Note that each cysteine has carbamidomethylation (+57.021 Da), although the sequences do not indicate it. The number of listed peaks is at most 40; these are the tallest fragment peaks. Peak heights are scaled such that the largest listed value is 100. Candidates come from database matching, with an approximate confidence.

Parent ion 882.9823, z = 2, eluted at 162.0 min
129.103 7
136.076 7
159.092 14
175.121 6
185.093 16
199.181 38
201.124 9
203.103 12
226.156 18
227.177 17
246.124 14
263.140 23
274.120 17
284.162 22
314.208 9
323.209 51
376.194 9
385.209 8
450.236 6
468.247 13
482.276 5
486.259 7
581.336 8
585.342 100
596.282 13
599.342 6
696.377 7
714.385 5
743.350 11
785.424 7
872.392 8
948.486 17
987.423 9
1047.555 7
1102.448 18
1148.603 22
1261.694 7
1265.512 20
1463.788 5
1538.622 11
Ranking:
- TTVTTITVYAEPPKPF 0.99
Modifications: none | Chemical formula: C83H129N17O25 | Calculated monoisotopic mass: 1763.9346 Da | Mass error: +8.8 ppm | Bonds covered: 10 of 15 | Organism: Homo sapiens | Measured neutral mass: 1763.950 Da
What each peak is:
  136.076 imm(Y)
  185.093 b2-H2O
  201.124 internal TV
  203.103 b2
  226.156 internal PK
  263.140 y2
  284.162 b3-H2O
  314.208 internal ITV
  323.209 internal PPK
  385.209 b4-H2O
  486.259 b5-H2O
  585.342 y5
  599.342 b6-H2O
  696.377 y6-H2O
  714.385 y6
  785.424 y7
  948.486 y8
  1047.555 y9
  1148.603 y10
  1261.694 y11
  1463.788 y13

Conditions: Taxonomy: Homo sapiens. Recorded for this sample: material: colorectal tissue, microdissected cells (FFPE); clinical group: cancer. Fragmented using HCD.